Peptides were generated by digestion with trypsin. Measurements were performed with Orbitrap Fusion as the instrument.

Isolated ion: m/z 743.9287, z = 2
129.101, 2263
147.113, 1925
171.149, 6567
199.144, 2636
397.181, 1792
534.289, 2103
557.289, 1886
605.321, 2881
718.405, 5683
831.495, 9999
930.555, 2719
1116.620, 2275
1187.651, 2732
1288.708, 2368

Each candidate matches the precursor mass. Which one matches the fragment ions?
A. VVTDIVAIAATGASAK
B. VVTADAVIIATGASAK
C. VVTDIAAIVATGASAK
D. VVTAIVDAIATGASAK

VVTADAVIIATGASAK, option B.

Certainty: confident, 99%
Labelled peaks:
m/z 129.101: y1-H2O
m/z 147.113: y1
m/z 171.149: a2
m/z 199.144: b2
m/z 534.289: y6
m/z 557.289: b6
m/z 605.321: y7
m/z 718.405: y8
m/z 831.495: y9
m/z 930.555: y10
m/z 1116.620: y12
m/z 1187.651: y13
m/z 1288.708: y14